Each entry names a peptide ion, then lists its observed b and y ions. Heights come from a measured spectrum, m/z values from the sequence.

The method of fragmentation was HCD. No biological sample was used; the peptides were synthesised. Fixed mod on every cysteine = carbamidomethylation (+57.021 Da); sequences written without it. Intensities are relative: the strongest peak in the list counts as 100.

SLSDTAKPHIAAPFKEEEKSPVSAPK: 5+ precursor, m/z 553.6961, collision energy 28
147.113 = 11% (y1), 201.123 = 100% (b2),
244.166 = 45% (y2), 288.155 = 10% (b3),
299.682 = 37% (y6++), 315.203 = 5% (y3),
343.198 = 17% (y7++), 402.235 = 22% (y4),
403.182 = 4% (b4), 469.241 = 9% (b9++),
471.766 = 10% (y9++), 479.589 = 4% (b14+++),
501.303 = 10% (y5), 524.947 = 15% (y14+++),
525.783 = 5% (b10++), 536.288 = 12% (y10++),
548.626 = 9% (y15+++), 561.301 = 5% (b11++),
572.305 = 7% (y16+++), 596.820 = 14% (b12++),
598.356 = 28% (y6), 600.809 = 16% (y11++),
610.000 = 15% (y17+++), 645.346 = 10% (b13++),
651.330 = 8% (b18+++), 664.856 = 7% (y12++),
685.388 = 14% (y7), 688.037 = 21% (y19+++),
694.029 = 5% (b19+++), 723.039 = 7% (b20+++),
738.391 = 22% (y13++), 754.414 = 16% (y21+++),
786.917 = 39% (y14++), 788.097 = 33% (y22+++),
822.436 = 20% (y15++), 826.439 = 8% (y23+++),
857.954 = 28% (y16++), 914.496 = 6% (y17++),
1031.552 = 5% (y19++)

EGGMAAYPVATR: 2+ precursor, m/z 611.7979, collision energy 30
175.119 = 6% (y1), 187.071 = 2% (b2),
244.093 = 21% (b3), 276.167 = 3% (y2),
347.204 = 6% (y3), 353.698 = 3% (y6++),
375.133 = 4% (b4), 446.170 = 4% (b5),
446.272 = 3% (y4), 517.208 = 4% (b6),
543.325 = 100% (y5), 680.271 = 2% (b7),
706.388 = 71% (y6), 777.425 = 82% (y7),
848.462 = 67% (y8), 979.503 = 7% (y9),
1036.524 = 5% (y10), 1093.546 = 1% (y11)

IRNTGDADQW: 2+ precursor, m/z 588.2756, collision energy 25
205.097 = 47% (y1), 270.192 = 4% (b2),
329.169 = 2% (b6++), 333.156 = 10% (y2),
364.688 = 3% (b7++), 384.235 = 2% (b3),
422.201 = 24% (b8++), 448.183 = 2% (y3),
485.283 = 6% (b4), 486.231 = 15% (b9++),
519.220 = 1% (y4), 542.305 = 5% (b5),
634.247 = 1% (y5), 657.331 = 23% (b6),
691.268 = 1% (y6), 728.369 = 32% (b7),
792.316 = 1% (y7), 843.396 = 64% (b8),
906.359 = 1% (y8), 971.454 = 100% (b9),
1062.460 = 1% (y9)

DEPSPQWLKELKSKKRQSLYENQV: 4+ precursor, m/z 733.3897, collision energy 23
118.086 = 4% (y1), 245.077 = 35% (b2),
246.145 = 1% (y2), 342.130 = 1% (b3),
360.188 = 1% (y3), 429.162 = 1% (b4),
814.776 = 9% (b20+++), 834.799 = 14% (y20+++),
857.790 = 14% (b21+++), 863.810 = 6% (y21+++),
896.161 = 100% (y22+++), 938.491 = 10% (b23+++),
939.175 = 9% (y23+++), 1221.661 = 1% (b20++),
1251.695 = 1% (y20++)

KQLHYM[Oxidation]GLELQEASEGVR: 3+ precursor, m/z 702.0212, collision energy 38
175.119 = 43% (y1), 254.156 = 3% (b4++),
257.161 = 12% (b2), 274.187 = 3% (y2),
331.209 = 48% (y3), 370.245 = 3% (b3),
409.205 = 5% (b6++), 437.716 = 23% (b7++),
438.215 = 9% (y8++), 460.251 = 12% (y4),
494.258 = 20% (b8++), 494.757 = 10% (y9++),
507.304 = 30% (b4), 547.283 = 49% (y5),
558.779 = 21% (b9++), 559.278 = 18% (y10++),
618.321 = 87% (y6), 670.367 = 11% (b5),
747.363 = 100% (y7), 817.403 = 4% (b6),
874.424 = 4% (b7), 875.422 = 68% (y8),
987.508 = 10% (b8), 988.506 = 41% (y9),
1116.551 = 19% (b9), 1117.548 = 26% (y10),
1287.654 = 4% (y12)

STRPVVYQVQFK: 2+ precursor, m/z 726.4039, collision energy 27
147.113 = 61% (y1), 189.087 = 12% (b2),
294.181 = 100% (y2), 345.188 = 44% (b3),
402.224 = 10% (b7++), 422.240 = 45% (y3),
466.253 = 62% (b8++), 515.788 = 39% (b9++),
521.308 = 26% (y4), 541.309 = 9% (b5),
554.313 = 5% (y9++), 579.817 = 8% (b10++),
640.378 = 40% (b6), 649.367 = 9% (y5),
653.351 = 21% (b11++), 803.441 = 30% (b7),
812.430 = 20% (y6), 931.500 = 72% (b8),
1030.568 = 74% (b9), 1107.620 = 26% (y9),
1158.627 = 78% (b10), 1305.695 = 26% (b11)